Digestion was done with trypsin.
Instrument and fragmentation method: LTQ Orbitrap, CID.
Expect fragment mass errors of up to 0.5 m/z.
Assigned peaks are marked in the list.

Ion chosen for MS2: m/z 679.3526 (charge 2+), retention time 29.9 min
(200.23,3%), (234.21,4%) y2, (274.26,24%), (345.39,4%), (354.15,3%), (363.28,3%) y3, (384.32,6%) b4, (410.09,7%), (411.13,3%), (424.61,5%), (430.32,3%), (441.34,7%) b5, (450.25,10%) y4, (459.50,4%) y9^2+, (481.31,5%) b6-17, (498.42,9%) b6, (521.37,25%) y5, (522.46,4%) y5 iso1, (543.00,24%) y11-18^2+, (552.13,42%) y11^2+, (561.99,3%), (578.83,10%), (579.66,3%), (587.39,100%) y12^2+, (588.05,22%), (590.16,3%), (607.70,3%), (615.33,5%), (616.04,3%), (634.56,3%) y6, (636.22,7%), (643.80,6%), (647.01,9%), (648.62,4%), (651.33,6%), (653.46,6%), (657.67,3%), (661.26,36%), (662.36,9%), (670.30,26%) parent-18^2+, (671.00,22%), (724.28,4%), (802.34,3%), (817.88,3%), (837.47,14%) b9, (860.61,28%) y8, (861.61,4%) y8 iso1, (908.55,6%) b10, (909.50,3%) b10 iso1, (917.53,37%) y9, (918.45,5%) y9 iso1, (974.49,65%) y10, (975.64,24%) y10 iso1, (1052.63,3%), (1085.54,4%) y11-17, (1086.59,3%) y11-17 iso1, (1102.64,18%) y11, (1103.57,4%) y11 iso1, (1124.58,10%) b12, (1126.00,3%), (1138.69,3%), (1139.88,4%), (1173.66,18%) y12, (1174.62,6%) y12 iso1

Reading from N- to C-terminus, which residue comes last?
Lysine, symbol K.

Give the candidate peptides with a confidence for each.
  ALAQGGPEIASESK [99%]